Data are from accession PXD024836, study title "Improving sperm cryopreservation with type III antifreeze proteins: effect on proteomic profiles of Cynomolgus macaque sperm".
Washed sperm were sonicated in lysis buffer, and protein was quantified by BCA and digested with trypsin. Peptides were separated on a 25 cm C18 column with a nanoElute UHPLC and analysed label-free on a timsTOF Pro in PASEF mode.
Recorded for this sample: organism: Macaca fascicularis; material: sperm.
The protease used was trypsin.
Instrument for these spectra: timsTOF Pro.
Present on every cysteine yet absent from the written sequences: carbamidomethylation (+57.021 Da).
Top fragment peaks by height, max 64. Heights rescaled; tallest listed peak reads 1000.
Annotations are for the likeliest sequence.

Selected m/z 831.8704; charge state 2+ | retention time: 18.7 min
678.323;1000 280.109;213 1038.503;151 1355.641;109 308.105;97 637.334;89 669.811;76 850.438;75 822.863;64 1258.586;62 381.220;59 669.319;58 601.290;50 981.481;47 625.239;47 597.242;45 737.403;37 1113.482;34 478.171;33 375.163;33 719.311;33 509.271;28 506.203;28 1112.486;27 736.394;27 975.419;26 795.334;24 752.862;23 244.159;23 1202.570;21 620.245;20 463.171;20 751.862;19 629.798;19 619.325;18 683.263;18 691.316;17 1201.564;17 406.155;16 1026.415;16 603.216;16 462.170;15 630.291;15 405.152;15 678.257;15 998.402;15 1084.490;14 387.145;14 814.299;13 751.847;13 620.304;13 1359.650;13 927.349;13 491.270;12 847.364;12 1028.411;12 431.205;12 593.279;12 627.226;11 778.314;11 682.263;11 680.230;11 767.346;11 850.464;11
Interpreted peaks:
| m/z | ion |
|---|---|
| 244.159 | y2 +PK |
| 381.220 | y3 +H |
| 509.271 | y4 +Q |
| 637.334 | y5 +Q |
| 736.394 | y6 +V |
| 850.464 | y7 +N |
| 981.481 | y8 +M |
| 1038.503 | y9 +G |
| 1201.564 | y10 +Y |
| 601.290 | y10++ |
| 1258.586 | y11 +G |
| 629.798 | y11++ |
| 1355.641 | y12 +P |
| 678.323 | y12++ |
| 751.862 | y13++ +F |
| 308.105 | b2 +CF |
| 405.152 | b3 +P |
| 462.170 | b4 +G |
| 625.239 | b5 +Y |
| 682.263 | b6 +G |
| 927.349 | b8 +MN |
| 1026.415 | b9 +V |
| 491.270 | y4-H2O |
| 620.304 | y5-NH3 |
| 669.811 | y12-NH3++ |
| 387.145 | b3-H2O |
| 280.109 | a2 |
| 597.242 | a5 |
| 822.863 | precursor-H2O++ |
| 375.163 | int(PGYG) |
| 506.203 | int(PGYGM) |
| 620.245 | int(PGYGMN) |
| 1202.570 | y10 M+1 |
Possible identities:
1. CFPGYGMNVQQHPK (prob. 99%)
Modified residues: only the fixed ones
Monoisotopic mass: 1661.7443 Da
Precursor mass error: -10.8 ppm
Bonds covered: 12 of 13
Neutral mass: 1661.726 Da
Residues whose order the peaks leave open: P13-K14